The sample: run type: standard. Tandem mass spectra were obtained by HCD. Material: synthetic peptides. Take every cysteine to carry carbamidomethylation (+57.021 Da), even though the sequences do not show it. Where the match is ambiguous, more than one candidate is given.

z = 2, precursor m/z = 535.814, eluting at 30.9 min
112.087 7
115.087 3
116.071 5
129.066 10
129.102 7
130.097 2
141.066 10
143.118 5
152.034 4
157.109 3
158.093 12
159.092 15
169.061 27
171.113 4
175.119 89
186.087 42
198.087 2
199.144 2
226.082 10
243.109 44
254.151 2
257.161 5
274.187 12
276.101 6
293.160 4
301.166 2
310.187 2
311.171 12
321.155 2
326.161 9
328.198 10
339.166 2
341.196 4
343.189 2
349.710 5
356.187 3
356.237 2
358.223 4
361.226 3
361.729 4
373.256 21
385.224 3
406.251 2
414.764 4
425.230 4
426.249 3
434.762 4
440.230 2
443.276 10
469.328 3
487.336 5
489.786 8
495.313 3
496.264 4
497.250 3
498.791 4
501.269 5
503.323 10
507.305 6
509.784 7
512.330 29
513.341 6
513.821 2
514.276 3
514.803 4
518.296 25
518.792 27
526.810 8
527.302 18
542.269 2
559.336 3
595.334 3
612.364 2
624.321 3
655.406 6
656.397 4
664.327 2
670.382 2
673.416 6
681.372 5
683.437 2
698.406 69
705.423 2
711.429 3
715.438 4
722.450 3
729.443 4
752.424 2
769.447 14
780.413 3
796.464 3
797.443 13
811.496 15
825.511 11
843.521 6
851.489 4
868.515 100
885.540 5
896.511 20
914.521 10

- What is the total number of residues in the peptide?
  A total of 9 residues.

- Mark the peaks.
  y1: 175.12
y2: 274.19
y3: 373.26
y5: 715.44
y5++: 358.22
y6++: 414.76
y7: 885.54
y7++: 443.28
y8++: 507.31
b2: 186.09
b3: 243.11
b5: 542.27
b7: 797.44
b8: 896.51
y1-H2O: 157.11
y2-NH3: 257.16
y4-NH3: 512.33
y5-NH3: 698.41
y5-NH3++: 349.71
y6-NH3: 811.50
y6-NH3++: 406.25
y7-NH3: 868.52
y7-NH3++: 434.76
y8-NH3++: 498.79
b2-NH3: 169.06
b3-NH3: 226.08
b4-NH3: 339.17
b7-NH3: 780.41
a2: 158.09
a5: 514.28
a7: 769.45
precursor-H2O++: 526.81
precursor-NH3++: 527.30
internal-GL-CO: 143.12
internal-GL: 171.11
internal-VV: 199.14
internal-WR: 343.19
R-NH3 immonium: 112.09
W immonium: 159.09

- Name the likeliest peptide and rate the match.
  GQGLWRVVR
Chance of being right: 99%
Other candidates: none